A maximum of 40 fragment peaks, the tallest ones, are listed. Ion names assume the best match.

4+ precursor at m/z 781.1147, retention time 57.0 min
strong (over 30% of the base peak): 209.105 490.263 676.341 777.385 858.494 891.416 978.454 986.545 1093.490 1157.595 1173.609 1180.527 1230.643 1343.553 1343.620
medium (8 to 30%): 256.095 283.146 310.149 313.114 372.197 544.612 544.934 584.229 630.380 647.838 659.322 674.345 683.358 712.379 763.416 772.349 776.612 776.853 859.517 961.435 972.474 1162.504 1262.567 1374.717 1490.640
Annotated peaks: 490.263 -> y4; 676.341 -> y5 +W; 777.385 -> y6 +T; 891.416 -> y7 +N; 978.454 -> y8 +S; 1093.490 -> y9 +D; 1180.527 -> y10 +S; 1490.640 -> y12 +FY; 209.105 -> b2 +AH; 310.149 -> b3 +T; 683.358 -> b13^2; 544.612 -> b15^3 +HE; 659.322 -> y5-NH3; 961.435 -> y8-NH3; 1162.504 -> y10-H2O; 674.345 -> b13-H2O^2; 776.612 -> precursor-H2O^4; 776.853 -> precursor-NH3^4
Putative peptide: AHTTGDTVVRPVMHEFYSDSNTWTVDR (very likely)
Modified residues: none; Calculated mass: 3120.4359 Da; Mass error: -2.0 ppm; Share of listed intensity explained: 55%; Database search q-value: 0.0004; Neutral mass: 3120.430 Da

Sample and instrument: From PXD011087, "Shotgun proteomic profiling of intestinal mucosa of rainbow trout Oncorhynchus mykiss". Sample organism: Oncorhynchus mykiss. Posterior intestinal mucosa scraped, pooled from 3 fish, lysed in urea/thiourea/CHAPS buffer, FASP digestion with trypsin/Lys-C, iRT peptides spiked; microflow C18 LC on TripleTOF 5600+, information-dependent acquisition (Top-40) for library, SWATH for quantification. Sample conditions: material: posterior intestinal mucosa; treatment: Yersinia ruckeri biotype 2 (A7959-11) bath exposure; time: 3 days post exposure; extract: FASP tryptic digest. Digest: trypsin. The instrument was TripleTOF 5600.